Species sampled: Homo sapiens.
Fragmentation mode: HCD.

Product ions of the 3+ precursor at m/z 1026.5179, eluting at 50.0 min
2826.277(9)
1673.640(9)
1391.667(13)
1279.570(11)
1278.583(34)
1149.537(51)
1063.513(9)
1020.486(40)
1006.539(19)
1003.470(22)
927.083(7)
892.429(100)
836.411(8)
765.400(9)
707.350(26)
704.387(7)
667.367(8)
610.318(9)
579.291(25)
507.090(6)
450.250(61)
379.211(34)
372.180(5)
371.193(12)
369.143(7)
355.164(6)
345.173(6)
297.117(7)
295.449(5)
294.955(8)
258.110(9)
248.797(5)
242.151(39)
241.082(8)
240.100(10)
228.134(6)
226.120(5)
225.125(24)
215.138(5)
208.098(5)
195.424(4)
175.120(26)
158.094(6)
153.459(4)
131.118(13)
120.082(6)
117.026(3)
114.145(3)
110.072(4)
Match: LQESQGLLHPQEVQVLEEQGQQEAGFR (0.99)
Molecular formula: C132H209N39O46; Intensity explained: 78%
Assigned peaks: 110.072 [imm(H)], 120.082 [imm(F)], 158.094 [y1-NH3], 175.120 [y1], 225.125 [b2-NH3], 226.120 [int(PQ)], 228.134 [int(VQ)], 240.100 [int(QE-H2O)], 242.151 [b2], 258.110 [int(QE)], 345.173 [y6-H2O++], 355.164 [int(PQE)], 371.193 [b3], 372.180 [int(LEE)], 379.211 [y3], 450.250 [y4], 579.291 [y5], 707.350 [y6], 892.429 [y8], 1003.470 [y9-NH3], 1006.539 [b9], 1020.486 [y9], 1149.537 [y10], 1278.583 [y11], 1391.667 [y12]